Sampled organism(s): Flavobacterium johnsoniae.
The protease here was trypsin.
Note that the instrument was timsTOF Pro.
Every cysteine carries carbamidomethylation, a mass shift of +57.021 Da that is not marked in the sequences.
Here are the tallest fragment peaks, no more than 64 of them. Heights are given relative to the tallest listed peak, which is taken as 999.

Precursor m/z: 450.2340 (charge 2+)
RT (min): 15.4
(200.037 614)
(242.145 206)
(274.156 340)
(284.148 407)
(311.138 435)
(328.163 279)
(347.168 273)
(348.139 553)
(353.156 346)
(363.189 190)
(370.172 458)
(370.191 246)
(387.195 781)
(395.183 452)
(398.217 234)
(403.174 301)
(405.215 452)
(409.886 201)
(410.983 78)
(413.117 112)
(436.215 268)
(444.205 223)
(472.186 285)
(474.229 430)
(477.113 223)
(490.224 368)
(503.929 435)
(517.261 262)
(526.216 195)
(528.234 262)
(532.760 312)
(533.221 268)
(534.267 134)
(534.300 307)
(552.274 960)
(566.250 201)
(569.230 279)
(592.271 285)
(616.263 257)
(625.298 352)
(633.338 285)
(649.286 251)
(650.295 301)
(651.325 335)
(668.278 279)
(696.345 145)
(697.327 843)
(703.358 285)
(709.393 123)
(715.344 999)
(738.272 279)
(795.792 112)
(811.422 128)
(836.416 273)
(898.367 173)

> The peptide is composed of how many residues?
8 residues in total.

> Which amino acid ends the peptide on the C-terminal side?
That is lysine (K).

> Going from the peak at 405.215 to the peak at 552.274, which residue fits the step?
The difference is 147.059, which corresponds to phenylalanine (F), residue mass 147.068.

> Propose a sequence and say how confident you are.
AIYFNSGK
How sure: 98%

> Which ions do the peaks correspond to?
{"387.195": "y4-H2O", "405.215": "y4", "534.267": "y5-H2O", "552.274": "y5", "592.271": "b5-NH3", "696.345": "b6", "697.327": "y6-H2O", "715.344": "y6"}

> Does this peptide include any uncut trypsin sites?
No.

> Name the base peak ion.
The peak at m/z 715.344 comes from y6, that is, the last 6 residues (YFNSGK), charge 1+.

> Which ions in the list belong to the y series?
y4, y5 and y6.

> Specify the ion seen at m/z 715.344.
The ion y6 gives the peak at m/z 715.344; it corresponds to the last 6 residues (YFNSGK), charge 1+.